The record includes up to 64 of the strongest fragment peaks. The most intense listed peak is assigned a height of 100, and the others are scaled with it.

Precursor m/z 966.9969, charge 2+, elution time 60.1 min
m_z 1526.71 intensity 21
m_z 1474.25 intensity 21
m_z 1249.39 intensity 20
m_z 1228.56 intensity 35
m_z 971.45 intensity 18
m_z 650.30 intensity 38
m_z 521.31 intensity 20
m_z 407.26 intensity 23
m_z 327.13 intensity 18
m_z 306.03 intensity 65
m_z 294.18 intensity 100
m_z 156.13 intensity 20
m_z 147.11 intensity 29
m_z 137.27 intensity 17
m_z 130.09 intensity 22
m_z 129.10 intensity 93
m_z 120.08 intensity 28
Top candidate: EDNQTNRLQEALNLFK - fairly high
Mods: none
Intensity explained: 73%
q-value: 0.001
Protein match: Guanine nucleotide-binding protein G(s) subunit alpha isoforms short (GNAS, P63092)
Location: 259-274
Protein's organism: Homo sapiens
Fragment matches: {"120.08": "imm F", "129.10": "y1-H2O", "130.09": "y1-NH3", "147.11": "y1", "294.18": "y2", "407.26": "y3", "521.31": "y4", "650.30": "b11++", "971.45": "b8", "1228.56": "b10", "1526.71": "b13"}

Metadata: Sample origin: Homo sapiens. Experimental condition: run type: fraction series; material: kidney cortex biopsy, pooled; fraction: gel slice 15. Proteins were cut into peptides with trypsin. The instrument was Q Exactive HF.